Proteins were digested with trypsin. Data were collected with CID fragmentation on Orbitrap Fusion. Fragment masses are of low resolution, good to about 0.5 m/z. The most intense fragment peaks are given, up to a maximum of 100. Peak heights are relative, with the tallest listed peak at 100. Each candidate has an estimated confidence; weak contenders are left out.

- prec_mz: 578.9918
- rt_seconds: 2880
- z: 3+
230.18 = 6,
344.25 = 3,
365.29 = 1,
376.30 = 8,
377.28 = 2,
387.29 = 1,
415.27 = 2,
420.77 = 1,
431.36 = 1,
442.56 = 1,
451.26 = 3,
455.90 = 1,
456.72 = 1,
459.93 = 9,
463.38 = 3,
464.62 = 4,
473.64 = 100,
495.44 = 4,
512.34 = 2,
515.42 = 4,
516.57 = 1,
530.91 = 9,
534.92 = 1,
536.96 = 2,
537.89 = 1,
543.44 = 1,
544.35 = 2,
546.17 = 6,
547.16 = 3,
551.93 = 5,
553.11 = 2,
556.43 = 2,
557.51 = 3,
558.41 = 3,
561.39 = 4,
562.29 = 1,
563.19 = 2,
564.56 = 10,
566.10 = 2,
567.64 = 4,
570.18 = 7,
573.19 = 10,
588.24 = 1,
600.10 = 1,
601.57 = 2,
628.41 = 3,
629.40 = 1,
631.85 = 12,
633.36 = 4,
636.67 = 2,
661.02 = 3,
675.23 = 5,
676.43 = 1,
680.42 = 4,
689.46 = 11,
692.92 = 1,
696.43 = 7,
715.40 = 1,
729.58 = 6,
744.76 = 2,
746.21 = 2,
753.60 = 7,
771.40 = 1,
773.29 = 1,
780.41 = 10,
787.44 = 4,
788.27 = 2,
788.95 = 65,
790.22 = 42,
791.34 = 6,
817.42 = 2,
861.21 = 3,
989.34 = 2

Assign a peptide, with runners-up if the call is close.
[TMT6plex]-NAMEDAQTLRK[TMT6plex]
Certainty: 0.99
Not ruled out: -

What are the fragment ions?
344.25 b1, 376.30 y1, 377.28 y1 iso1, 415.27 b2, 473.64 y6++, 530.91 y7++, 546.17 b3, 547.16 b3 iso1, 573.19 precursor-H2O+++, 628.41 y3-NH3, 629.40 y3-NH3 iso1, 661.02 y9++, 675.23 b4, 680.42 b10++, 696.43 y10++, 790.22 b5, 791.34 b5 iso1, 861.21 b6

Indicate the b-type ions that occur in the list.
b1, b2, b3, b4, b5, b6 and b10.

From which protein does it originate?
Annexin A4 (ANXA4, P09525), residues 15 to 25.